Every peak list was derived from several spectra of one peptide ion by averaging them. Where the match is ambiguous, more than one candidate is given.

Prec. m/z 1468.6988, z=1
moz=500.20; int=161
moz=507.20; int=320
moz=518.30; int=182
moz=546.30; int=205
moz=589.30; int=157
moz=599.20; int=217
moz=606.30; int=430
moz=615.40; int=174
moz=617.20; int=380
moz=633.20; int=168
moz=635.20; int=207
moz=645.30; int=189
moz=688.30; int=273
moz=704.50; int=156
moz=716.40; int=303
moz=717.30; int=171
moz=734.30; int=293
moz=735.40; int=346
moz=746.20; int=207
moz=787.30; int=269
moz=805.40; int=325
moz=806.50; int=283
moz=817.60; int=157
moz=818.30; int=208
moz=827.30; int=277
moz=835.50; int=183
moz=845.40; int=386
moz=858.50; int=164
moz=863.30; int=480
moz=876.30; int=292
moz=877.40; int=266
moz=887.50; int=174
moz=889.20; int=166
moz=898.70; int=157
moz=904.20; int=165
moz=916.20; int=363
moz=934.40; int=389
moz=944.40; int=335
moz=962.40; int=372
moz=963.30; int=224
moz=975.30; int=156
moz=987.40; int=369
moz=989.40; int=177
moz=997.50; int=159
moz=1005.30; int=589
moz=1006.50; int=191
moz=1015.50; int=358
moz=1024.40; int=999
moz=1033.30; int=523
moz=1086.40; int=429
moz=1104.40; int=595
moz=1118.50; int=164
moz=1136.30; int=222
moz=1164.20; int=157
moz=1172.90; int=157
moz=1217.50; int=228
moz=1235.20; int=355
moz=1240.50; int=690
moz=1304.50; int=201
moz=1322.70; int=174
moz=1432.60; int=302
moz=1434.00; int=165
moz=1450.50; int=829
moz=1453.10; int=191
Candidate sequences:
  VETDFAAEVAAMSK (confident)
Modified residues: none; Chemical formula: C63H101N15O23S; Calculated mass: 1467.6915 Da; Bond coverage: 7 of 13; Order taken from the database: V1-E2, T3-D4, F5-A7, M12-K14
Identified fragments: 507.20 y5, 606.30 y6, 716.40 b7-H2O, 734.30 b7, 735.40 y7, 845.40 b8-H2O, 863.30 b8, 934.40 a9, 944.40 b9-H2O, 962.40 b9, 963.30 b9 13C, 1005.30 a10, 1015.50 b10-H2O, 1024.40 y10, 1033.30 b10, 1086.40 b11-H2O, 1104.40 b11, 1217.50 b12-H2O, 1240.50 y12, 1304.50 b13-H2O

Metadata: Origin (species): Escherichia coli. The experiment used CID for fragmentation. Low-resolution MS/MS; allow 0.5 m/z on fragment masses.